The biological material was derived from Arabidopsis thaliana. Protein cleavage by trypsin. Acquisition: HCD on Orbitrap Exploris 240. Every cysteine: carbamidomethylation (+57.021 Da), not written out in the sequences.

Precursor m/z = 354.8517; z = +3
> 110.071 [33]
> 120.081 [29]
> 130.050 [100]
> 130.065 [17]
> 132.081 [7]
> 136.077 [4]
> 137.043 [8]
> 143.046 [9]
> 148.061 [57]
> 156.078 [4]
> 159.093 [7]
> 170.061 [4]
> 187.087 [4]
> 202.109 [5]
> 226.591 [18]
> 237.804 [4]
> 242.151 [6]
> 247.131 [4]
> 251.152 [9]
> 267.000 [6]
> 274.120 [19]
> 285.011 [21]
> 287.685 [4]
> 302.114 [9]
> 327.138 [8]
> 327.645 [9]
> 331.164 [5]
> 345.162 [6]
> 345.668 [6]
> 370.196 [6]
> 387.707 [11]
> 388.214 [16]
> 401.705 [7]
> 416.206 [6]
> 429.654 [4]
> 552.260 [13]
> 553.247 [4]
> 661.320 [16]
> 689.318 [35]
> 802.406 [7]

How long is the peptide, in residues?
8 amino acid residues.

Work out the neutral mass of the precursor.
1061.533 Da, which is the difference m/z − 1.00728 multiplied by 3.

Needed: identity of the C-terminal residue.
The residue is glutamate (E).

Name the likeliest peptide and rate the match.
DWIHHLLE
Est. probability: 0.98

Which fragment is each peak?
148.061 is y(1)+ | 302.114 is b(2)+ | 552.260 is b(4)+ | 689.318 is b(5)+ | 345.162 is b(5)++ | 802.406 is b(6)+ | 401.705 is b(6)++ | 130.050 is y(1)-H2O+ | 274.120 is a(2)+ | 661.320 is a(5)+ | 251.152 is int. IH | 388.214 is int. IHH | 110.071 is imm(H) | 159.093 is imm(W)